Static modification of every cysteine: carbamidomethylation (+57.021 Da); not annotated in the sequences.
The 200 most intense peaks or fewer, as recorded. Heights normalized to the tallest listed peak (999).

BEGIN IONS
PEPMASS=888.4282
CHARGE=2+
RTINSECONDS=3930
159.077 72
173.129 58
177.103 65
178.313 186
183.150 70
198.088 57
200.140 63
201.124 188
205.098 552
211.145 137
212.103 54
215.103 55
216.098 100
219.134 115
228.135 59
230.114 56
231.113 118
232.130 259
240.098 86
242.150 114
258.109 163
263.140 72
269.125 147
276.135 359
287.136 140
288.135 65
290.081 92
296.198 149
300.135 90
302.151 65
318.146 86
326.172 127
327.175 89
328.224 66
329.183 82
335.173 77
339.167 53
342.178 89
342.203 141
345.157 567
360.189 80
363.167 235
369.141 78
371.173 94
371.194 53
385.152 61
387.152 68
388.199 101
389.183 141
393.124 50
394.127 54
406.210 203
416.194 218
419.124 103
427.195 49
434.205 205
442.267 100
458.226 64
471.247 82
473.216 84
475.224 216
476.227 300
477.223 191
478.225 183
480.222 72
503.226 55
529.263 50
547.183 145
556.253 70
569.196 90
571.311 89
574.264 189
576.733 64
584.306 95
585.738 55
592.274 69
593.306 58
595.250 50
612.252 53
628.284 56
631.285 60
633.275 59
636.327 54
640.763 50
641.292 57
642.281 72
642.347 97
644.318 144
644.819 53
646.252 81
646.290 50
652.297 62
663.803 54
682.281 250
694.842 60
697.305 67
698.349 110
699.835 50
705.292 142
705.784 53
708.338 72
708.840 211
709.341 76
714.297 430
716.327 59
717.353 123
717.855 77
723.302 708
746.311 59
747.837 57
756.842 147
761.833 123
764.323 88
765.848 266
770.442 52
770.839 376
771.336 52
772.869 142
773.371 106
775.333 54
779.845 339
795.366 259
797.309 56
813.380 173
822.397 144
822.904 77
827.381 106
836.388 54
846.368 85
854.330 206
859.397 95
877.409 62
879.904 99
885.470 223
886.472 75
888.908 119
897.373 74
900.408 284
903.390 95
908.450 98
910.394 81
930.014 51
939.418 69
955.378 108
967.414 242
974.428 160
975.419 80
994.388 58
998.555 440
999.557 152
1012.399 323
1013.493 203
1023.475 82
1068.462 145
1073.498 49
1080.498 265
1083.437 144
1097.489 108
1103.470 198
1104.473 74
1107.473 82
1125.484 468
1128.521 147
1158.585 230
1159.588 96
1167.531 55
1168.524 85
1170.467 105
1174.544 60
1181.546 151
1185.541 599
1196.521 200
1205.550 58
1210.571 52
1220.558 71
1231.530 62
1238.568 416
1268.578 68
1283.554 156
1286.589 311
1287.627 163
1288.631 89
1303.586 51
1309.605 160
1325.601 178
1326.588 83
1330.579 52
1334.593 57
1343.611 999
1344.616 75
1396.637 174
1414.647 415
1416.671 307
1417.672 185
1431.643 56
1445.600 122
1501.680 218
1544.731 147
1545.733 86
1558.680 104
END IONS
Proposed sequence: ISLQEAKDICEEQVN - almost certain, 99%
Formula: C73H122N20O29S
Precursor error: +0.6 ppm
Share of listed intensity explained: 19%
Bonds covered: 12 of 14
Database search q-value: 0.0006
Source protein: Complement C3 (C3, P01024)
Protein positions: 1149-1163
Protein's organism: Homo sapiens
Precursor neutral mass: 1774.842 Da
Specificity: one end was not made by the enzyme
Residues whose order the peaks leave open: I1-S2, L3-Q4
Matched peaks: a2 at 173.129, b2 at 201.124, y2-17 at 215.103, y2 at 232.130, b3-18 at 296.198, int(SLQ) at 329.183, y3-18 at 342.178, y3 at 360.189, int(EEQ-18) at 369.141, int(LQE) at 371.194, int(EEQ) at 387.152, int(CEE) at 419.124, b4 at 442.267, int(SLQE) at 458.226, int(CEEQ) at 547.183, b5 at 571.311, b6 at 642.347, b11^2+ at 644.318, b11^2+ isotope at 644.819, b12-18^2+ at 699.835, b12^2+ at 708.840, b12^2+ isotope at 709.341, b7 at 770.442, b13^2+ at 772.869, b13^2+ isotope at 773.371, b14^2+ at 822.397, b14^2+ isotope at 822.904, b8 at 885.470, b8 isotope at 886.472, b9 at 998.555, b9 isotope at 999.557, b10 at 1158.585, b10 isotope at 1159.588, y10 at 1205.550, b11 at 1287.627, b11 isotope at 1288.631, y11 at 1334.593, b12 at 1416.671, b12 isotope at 1417.672, b13 at 1544.731, b13 isotope at 1545.733

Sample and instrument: Species of origin: Homo sapiens. Sample conditions: method: Orbitrap Fusion Lumos, chymotrypsin digest, EThcD. Enzymatic digestion was performed using chymotrypsin. Fragmentation = HCD.